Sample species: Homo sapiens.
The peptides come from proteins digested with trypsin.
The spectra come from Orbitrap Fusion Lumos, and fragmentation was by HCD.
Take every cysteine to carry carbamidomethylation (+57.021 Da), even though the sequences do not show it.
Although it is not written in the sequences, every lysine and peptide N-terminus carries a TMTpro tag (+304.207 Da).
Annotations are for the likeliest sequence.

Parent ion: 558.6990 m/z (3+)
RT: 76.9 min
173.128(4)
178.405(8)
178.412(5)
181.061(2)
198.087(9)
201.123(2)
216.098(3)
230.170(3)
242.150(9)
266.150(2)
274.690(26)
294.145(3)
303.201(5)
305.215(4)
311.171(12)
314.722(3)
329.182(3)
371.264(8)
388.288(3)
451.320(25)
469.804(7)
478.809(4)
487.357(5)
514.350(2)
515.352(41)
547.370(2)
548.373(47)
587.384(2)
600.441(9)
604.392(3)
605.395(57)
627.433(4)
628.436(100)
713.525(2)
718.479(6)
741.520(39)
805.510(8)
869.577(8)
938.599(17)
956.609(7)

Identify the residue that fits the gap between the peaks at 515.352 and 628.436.
Peak-to-peak difference 113.084; matches leucine or isoleucine (L/I), residue mass 113.084.

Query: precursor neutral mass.
1673.075 Da = 3 × (m/z − 1.00728).

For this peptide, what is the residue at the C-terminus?
Lysine [K].

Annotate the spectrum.
451.320 y1 +K | 548.373 y2 +P | 274.690 y2++ | 605.395 y3 +G | 303.201 y3++ | 718.479 y4 +L | 805.510 y5 +S | 515.352 b2 +PL | 628.436 b3 +I | 741.520 b4 +L | 869.577 b5 +Q | 956.609 b6 +S | 587.384 y3-H2O | 938.599 b6-H2O | 487.357 a2 | 600.441 a3 | 713.525 a4 | 173.128 SL-CO internal | 198.087 QS-H2O internal | 201.123 SL internal | 216.098 QS internal | 242.150 LQ internal | 311.171 LQS-H2O internal | 329.182 LQS internal | 305.215 cleaved tag

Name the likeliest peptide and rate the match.
PLILQSLGPK (99%)

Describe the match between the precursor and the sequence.
Theoretical m/z = 558.6985, thus error = +0.9 ppm.